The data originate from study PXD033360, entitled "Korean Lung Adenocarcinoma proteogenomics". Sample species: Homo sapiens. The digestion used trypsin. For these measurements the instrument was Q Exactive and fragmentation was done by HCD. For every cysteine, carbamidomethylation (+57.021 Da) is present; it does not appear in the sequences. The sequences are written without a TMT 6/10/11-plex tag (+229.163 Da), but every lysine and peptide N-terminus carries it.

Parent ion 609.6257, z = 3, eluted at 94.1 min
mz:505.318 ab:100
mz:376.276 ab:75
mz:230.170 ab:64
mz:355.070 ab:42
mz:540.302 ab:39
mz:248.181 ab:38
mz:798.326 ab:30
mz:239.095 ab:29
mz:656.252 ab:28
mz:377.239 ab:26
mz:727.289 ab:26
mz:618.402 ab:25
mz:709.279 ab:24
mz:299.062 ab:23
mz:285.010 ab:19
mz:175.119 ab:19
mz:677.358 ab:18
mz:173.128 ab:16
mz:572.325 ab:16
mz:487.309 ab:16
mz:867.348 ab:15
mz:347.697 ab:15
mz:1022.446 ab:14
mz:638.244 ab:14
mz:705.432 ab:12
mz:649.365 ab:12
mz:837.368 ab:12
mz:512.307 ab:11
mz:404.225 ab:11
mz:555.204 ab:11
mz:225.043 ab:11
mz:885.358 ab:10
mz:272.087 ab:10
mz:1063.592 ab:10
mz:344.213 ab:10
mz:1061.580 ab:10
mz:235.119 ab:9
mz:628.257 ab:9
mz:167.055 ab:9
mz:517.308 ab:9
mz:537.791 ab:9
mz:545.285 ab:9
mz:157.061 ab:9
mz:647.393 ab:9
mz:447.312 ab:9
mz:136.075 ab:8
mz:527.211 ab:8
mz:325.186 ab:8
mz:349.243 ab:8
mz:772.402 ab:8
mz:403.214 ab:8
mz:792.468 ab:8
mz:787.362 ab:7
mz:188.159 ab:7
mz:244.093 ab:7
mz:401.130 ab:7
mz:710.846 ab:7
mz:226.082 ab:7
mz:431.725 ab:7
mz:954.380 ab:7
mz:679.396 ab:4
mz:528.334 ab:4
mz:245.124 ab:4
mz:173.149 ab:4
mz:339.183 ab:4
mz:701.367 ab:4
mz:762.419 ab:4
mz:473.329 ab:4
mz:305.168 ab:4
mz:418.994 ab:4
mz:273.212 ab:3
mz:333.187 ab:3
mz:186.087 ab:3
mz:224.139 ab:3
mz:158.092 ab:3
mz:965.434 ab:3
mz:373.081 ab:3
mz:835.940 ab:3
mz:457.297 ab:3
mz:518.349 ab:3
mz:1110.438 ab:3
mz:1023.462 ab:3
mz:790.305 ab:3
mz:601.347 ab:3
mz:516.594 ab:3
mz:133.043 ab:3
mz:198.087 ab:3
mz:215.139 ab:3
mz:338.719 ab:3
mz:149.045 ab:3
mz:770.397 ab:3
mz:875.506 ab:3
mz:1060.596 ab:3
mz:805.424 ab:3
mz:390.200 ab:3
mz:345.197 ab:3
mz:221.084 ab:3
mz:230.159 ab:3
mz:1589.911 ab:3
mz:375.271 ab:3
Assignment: FYHQGQCCIAASR [confident, 99%]
PTMs: only the fixed ones
Elemental formula: C75[13C]4H120N23[15N]O22S2
Theoretical neutral mass: 1825.8555 Da
Error: -0.1 ppm
Intensity explained: 25%
Cleavages seen: 10 of 12
Organism: Homo sapiens
Observed mass: 1825.855 Da
Peptide ends: one end was not made by the enzyme
Residues whose order the peaks leave open: A11-S12
Labelled peaks: 133.043: immonium C(cam), 136.075: immonium Y, 158.092: y1-NH3, 175.119: y1, 230.170: intact tag, 245.124: y2-NH3, 333.187: y3, 339.183: b3^2+, 349.243: a1, 377.239: b1, 403.214: b4^2+, 404.225: y4, 431.725: b5^2+, 512.307: a2, 517.308: y5, 540.302: b2, 649.365: a3, 677.358: b3, 805.424: b4, 837.368: y7, 965.434: y8, 1022.446: y9